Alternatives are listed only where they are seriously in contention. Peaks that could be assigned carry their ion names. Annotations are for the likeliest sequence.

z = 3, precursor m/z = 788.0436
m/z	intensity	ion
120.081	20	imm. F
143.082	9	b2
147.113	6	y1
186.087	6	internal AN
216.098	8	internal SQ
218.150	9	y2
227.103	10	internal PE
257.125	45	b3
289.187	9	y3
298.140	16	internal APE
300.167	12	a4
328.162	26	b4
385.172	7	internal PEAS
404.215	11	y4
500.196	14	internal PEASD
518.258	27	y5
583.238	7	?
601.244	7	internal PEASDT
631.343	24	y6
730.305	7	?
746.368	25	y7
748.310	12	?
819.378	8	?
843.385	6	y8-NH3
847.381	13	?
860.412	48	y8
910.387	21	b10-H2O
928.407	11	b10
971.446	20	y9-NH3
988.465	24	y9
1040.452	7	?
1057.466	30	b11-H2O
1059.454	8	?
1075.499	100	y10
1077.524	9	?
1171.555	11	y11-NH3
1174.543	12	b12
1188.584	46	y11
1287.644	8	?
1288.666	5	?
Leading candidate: AANAPEASDTFVLSQNDINDAAK
Reliability: 0.99
Error: +0.2 ppm
Share of listed intensity explained: 88%
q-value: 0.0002
Protein match: Coatomer subunit gamma (LOC113502389, A0A7E5WGA9)
Residues whose order the peaks leave open: P5-T10, F11-V12

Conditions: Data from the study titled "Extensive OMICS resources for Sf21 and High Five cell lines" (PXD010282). Organisms in this study: Spodoptera frugiperda and Trichoplusia ni. Recorded for this sample: strain: High Five; material: cells; extract: tryptic peptides, high pH reversed-phase prefractionated; method: MaxQuant Andromeda peak list, HCD FTMS. The proteins had been digested by trypsin. Multiply charged fragments may be listed at their singly charged m/z, since the data were charge-deconvoluted.